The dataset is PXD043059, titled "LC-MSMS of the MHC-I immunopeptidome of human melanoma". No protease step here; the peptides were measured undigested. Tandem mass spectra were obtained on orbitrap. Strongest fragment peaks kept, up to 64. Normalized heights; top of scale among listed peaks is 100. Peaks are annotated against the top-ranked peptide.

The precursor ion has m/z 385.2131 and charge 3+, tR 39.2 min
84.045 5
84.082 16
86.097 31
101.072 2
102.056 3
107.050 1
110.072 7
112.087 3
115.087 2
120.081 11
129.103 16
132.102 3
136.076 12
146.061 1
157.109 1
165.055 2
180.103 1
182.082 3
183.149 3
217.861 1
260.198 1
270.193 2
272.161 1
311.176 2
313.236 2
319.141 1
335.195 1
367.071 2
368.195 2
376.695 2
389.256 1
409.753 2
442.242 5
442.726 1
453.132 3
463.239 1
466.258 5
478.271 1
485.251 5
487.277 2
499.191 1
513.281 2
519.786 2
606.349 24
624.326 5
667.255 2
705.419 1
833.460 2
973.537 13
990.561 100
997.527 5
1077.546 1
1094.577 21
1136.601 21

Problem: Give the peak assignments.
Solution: 182.082 -> y1 +Y, 485.251 -> y3 +FR, 442.726 -> y7^2, 997.527 -> y8 +L, 270.193 -> b2 +RL, 442.242 -> b4 +DG, 513.281 -> b5 +A, 335.195 -> b6^2 +R, 624.326 -> y4-NH3, 376.695 -> y6-NH3^2, 368.195 -> b3-NH3, 478.271 -> b8-NH3^2, 86.097 -> immonium L/I, 112.087 -> immonium R-NH3, 120.081 -> immonium F, 136.076 -> immonium Y

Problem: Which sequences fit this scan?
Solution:
#1 RLDGARFRY (near certain)

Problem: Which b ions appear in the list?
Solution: b2, b4, b5 and b6.